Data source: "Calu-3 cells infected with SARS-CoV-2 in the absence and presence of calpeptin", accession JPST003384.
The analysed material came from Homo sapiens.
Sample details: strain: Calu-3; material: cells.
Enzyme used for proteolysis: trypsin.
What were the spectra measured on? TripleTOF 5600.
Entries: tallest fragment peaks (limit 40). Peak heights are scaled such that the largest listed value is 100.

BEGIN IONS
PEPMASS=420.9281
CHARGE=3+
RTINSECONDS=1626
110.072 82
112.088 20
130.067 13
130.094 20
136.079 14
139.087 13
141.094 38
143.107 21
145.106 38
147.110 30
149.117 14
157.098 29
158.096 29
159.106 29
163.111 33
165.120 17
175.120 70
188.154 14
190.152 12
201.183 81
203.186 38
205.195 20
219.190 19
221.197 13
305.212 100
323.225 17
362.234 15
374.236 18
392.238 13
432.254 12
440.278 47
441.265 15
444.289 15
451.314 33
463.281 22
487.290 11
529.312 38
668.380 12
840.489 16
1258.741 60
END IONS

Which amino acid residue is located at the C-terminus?
R (arginine).

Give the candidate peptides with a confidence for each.
(itraq8)-SALRPSGLR, probability 99%

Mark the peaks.
112.088 is Imm-R-NH3, 175.120 is y1, 305.212 is tag ion, 392.238 is b1, 432.254 is y4, 463.281 is b2, 487.290 is b7(2+), 529.312 is y5, 668.380 is y6-NH3

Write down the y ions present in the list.
y1, y4 and y5.

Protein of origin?
Serine hydroxymethyltransferase, cytosolic (SHMT1, P34896), residues 394 to 402.